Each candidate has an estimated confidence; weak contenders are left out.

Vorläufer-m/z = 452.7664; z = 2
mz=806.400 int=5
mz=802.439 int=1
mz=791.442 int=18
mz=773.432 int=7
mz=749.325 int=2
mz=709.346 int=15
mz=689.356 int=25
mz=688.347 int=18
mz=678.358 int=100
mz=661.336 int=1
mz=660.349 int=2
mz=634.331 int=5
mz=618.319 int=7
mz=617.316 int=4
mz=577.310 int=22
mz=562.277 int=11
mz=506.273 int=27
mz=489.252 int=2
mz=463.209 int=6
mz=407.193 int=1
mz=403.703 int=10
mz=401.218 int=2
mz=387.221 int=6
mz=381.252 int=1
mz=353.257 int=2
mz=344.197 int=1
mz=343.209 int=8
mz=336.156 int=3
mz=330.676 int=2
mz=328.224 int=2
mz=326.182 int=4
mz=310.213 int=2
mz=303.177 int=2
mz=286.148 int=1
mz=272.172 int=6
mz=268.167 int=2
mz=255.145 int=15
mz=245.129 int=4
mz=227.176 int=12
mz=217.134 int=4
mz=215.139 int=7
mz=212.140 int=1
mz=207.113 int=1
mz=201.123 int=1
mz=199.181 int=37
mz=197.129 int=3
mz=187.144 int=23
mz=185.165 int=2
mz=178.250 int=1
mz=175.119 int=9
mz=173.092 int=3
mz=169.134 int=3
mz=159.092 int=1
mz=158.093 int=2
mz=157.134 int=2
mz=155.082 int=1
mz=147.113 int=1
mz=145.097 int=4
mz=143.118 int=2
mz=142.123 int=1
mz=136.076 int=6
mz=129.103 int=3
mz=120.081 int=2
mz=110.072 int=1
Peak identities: y1 +R at 175.119, y2 +P at 272.172, y3 +A at 343.209, y4 +Y at 506.273, y5 +A at 577.310, y6 +T at 678.358, y7 +L at 791.442, b2 +IL at 227.176, b3 +T at 328.224, y1-NH3 at 158.093, y2-NH3 at 255.145, y3-NH3 at 326.182, y4-NH3 2+ at 245.129, y6-H2O at 660.349, y6-NH3 at 661.336, y6-H2O 2+ at 330.676, y7-H2O at 773.432, y7-H2O 2+ at 387.221, b3-H2O at 310.213, b4-H2O at 381.252, a2 at 199.181, internal TA-CO at 145.097, internal TA-H2O at 155.082, internal TA at 173.092, internal LT-CO at 187.144, internal LT at 215.139, internal TAY at 336.156, internal TAYA at 407.193, Y immonium at 136.076
Call: ILTAYAPR
Probability: 99%
Calculated mass: 903.5178 Da
Matched intensity: 69%
Cleavages seen: 7 of 7
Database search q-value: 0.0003
Stretches of unproven order: none
Probably mixed in: VPFVC[Carbamidomethyl]GAR [z=2] - b2 at 197.129, y3 at 303.177, b3 at 344.197, y4 at 463.209, y5 at 562.277, y6 at 709.346, y7 at 806.400

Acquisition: The sample was prepared from Moorella thermoacetica ATCC 39073. The sample: strain: ATCC 39073. Proteolysis was carried out with trypsin. MS instrument: Orbitrap Fusion Lumos | fragmentation: HCD.